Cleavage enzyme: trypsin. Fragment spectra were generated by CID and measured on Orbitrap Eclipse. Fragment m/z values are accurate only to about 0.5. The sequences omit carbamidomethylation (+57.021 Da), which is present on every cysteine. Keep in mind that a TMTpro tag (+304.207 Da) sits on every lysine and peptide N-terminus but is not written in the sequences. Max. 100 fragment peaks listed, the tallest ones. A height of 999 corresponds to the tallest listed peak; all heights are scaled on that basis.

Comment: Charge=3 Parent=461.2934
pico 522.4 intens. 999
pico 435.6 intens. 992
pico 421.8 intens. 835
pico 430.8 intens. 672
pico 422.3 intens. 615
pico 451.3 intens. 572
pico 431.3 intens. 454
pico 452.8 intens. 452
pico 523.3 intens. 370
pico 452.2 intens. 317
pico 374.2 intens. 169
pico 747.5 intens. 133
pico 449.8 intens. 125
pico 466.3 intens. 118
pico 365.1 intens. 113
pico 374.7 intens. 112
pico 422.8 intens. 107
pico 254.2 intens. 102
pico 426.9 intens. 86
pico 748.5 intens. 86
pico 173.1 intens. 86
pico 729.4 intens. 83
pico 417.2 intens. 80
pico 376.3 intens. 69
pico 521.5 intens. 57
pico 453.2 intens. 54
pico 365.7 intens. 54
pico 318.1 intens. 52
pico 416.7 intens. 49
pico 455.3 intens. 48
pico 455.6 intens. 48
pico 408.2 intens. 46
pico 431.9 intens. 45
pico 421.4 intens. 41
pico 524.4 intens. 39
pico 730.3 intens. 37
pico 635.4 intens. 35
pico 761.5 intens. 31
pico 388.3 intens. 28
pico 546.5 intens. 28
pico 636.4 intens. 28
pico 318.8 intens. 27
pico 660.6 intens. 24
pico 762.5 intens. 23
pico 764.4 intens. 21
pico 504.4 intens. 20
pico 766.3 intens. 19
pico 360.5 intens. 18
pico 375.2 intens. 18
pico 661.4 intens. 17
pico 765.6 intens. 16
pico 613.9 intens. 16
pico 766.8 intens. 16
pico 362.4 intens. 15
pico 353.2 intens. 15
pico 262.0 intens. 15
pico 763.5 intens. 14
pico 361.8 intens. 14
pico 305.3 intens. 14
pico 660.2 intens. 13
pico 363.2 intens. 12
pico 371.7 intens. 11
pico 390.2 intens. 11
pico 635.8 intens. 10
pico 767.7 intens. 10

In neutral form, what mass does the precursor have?
1380.858 Da, which is the difference m/z − 1.00728 multiplied by 3.

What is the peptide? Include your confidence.
AVANSLAK, 99%

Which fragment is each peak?
y1 at 451.3 | y2 at 522.4 | y3 at 635.4 | b1 at 376.3 | b3 at 546.5 | b4 at 660.6 | b5 at 747.5 | b5^2+ at 374.2 | b6^2+ at 430.8 | b7^2+ at 466.3 | b5-H2O at 729.4 | b5-H2O^2+ at 365.1 | b6-H2O^2+ at 421.8 | y2 isotope at 523.3 | b5-H2O isotope at 730.3

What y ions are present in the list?
y1, y2 and y3.

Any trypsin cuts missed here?
No site was missed.